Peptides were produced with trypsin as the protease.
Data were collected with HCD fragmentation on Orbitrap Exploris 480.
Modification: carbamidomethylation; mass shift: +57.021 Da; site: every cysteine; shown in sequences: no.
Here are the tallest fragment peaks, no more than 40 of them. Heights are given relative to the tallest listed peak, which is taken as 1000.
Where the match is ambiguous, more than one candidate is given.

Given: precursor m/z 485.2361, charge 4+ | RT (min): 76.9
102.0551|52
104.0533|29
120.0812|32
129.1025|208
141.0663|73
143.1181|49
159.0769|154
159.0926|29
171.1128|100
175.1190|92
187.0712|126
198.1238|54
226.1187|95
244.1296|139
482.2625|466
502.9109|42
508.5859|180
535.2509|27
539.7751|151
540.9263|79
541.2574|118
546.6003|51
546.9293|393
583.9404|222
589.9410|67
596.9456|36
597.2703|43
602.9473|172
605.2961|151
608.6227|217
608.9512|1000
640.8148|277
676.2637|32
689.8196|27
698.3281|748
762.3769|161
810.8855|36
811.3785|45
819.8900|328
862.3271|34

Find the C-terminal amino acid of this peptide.
R (arginine).

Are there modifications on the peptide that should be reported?
Yes. On the peptide: deamidation on N4.

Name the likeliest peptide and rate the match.
IGEN(+0.98)KDAMDGWFRLER, 0.95

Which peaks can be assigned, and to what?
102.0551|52 Imm-E
104.0533|29 Imm-M
120.0812|32 Imm-F
129.1025|208 n/a
141.0663|73 n/a
143.1181|49 a2
159.0769|154 int. GE-CO
159.0926|29 Imm-W
171.1128|100 b2
175.1190|92 y1
187.0712|126 int. GE
198.1238|54 n/a
226.1187|95 n/a
244.1296|139 int. N(+0.98)K
482.2625|466 y7^2
502.9109|42 n/a
508.5859|180 y12^3
535.2509|27 n/a
539.7751|151 y8^2
540.9263|79 n/a
541.2574|118 n/a
546.6003|51 n/a
546.9293|393 y13^3
583.9404|222 n/a
589.9410|67 y14^3
596.9456|36 n/a
597.2703|43 n/a
602.9473|172 n/a
605.2961|151 y9^2
608.6227|217 n/a
608.9512|1000 y15^3
640.8148|277 y10^2
676.2637|32 n/a
689.8196|27 y11-NH3^2
698.3281|748 y11^2
762.3769|161 y12^2
810.8855|36 y13-H2O^2
811.3785|45 y13-NH3^2
819.8900|328 y13^2
862.3271|34 n/a